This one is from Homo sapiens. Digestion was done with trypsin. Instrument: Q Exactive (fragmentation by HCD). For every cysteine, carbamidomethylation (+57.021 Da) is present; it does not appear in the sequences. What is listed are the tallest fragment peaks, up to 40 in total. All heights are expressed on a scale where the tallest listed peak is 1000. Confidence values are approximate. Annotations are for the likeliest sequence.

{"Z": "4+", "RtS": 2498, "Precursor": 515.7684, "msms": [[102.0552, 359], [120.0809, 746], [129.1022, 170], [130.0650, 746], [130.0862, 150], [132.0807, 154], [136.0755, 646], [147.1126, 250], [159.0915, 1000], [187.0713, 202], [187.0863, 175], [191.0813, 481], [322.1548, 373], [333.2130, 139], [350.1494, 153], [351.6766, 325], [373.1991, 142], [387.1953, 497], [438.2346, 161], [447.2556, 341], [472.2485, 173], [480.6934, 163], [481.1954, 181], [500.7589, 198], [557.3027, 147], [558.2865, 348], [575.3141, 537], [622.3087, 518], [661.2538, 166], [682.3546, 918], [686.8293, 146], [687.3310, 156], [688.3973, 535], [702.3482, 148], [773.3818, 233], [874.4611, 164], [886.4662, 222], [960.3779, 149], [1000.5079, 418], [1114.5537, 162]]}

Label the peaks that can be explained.
  147.11 y1
  333.21 y3
  447.26 y4
  575.31 y5
  688.40 y6
  874.46 y8
  702.35 b5
  351.68 b5^2
  773.38 b6
  387.20 b6^2
  886.47 b7
  472.25 b8^2
  1000.51 b9
  500.76 b9^2
  622.31 b11^2
  686.83 b12^2
  129.10 y1-H2O
  130.09 y1-NH3
  557.30 y5-H2O
  558.29 y5-NH3
  187.07 int(GE)
  102.06 imm E
  120.08 imm F
  159.09 imm W
  687.33 b12^2 M+1

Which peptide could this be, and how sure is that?
FRHFNALGGWGELQNSVK
Match confidence: 0.99

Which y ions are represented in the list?
y1, y3, y4, y5, y6 and y8.

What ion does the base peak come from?
It is imm W at m/z 159.0915: the immonium ion of tryptophan.